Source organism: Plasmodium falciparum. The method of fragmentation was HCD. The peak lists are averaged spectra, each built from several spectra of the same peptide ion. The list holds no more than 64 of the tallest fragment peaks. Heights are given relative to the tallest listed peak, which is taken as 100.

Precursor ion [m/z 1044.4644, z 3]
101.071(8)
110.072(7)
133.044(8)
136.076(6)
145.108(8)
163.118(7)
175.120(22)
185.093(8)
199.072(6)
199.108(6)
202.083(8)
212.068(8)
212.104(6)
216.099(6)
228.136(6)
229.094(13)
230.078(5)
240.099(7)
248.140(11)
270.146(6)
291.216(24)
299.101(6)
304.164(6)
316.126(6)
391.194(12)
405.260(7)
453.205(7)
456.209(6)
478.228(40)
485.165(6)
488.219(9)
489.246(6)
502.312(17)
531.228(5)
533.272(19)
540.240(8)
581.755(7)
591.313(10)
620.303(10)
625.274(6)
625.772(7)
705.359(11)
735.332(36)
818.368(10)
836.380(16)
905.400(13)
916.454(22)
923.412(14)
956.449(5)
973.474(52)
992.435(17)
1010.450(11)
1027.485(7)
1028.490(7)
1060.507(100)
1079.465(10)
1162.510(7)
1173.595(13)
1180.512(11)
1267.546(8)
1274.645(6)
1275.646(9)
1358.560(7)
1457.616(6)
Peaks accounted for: 175.12 = y1 +R; 304.16 = y2 +E; 391.19 = y3 +S; 478.23 = y4 +S; 591.31 = y5 +I; 705.36 = y6 +N; 916.45 = y8 +PN; 973.47 = y9 +G; 1060.51 = y10 +S; 1173.60 = y11 +I; 533.27 = b4; 620.30 = b5 +S; 735.33 = b6 +D; 836.38 = b7 +T; 923.41 = b8 +S; 1010.45 = b9 +S; 1358.56 = b12 +STC(cam); 1457.62 = b13 +V; 956.45 = y9-NH3; 818.37 = b7-H2O; 905.40 = b8-H2O; 992.44 = b9-H2O; 1079.47 = b10-H2O; 1180.51 = b11-H2O; 202.08 = int. SN; 212.10 = int. PN; 228.14 = int. NI; 229.09 = int. NN; 316.13 = int. SNN; 133.04 = imm. C(cam); 145.11 = tag ion
Top hit: (itraq4)-GTTESDTSSSTC(cam)VADSNNISGPNNISSER [high]
Bonds covered: 18 of 28
Order not shown by the fragments: G1-E4, S10-C12, A14-N18, P22-N23